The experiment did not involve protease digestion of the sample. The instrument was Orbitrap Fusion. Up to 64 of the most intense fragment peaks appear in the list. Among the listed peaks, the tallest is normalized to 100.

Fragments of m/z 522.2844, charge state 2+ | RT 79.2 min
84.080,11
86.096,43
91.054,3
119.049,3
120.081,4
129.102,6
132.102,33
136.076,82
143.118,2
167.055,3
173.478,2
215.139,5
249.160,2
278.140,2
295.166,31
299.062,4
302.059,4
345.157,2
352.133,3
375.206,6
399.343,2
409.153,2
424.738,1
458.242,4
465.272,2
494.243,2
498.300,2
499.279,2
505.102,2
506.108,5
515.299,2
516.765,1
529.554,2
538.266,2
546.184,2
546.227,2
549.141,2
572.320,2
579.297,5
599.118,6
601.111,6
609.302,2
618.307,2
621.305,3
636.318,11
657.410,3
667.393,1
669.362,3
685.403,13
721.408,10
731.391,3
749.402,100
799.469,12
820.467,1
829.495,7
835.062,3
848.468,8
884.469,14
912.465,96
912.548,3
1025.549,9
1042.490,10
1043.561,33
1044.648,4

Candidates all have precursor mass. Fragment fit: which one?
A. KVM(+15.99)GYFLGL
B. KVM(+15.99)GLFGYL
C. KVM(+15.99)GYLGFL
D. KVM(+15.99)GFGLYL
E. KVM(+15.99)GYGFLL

(D)
Matching b and y ions: 4 for A, 6 for B, 4 for C, 9 for D and 4 for E.

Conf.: high
Peaks accounted for:
84.08	K-NH3 immonium
86.10	L/I immonium
120.08	F immonium
132.10	y1
136.08	Y immonium
295.17	y2
352.13	internal M(+15.99)GF
375.21	b3
409.15	internal M(+15.99)GFG
465.27	y4
515.30	b5-CH4SO
572.32	b6-CH4SO
579.30	b5
618.31	b6-H2O
636.32	b6
669.36	y6
685.40	b7-CH4SO
721.41	a7
731.39	b7-H2O
749.40	b7
848.47	b8-CH4SO
884.47	a8
912.47	b8
1043.56	precursor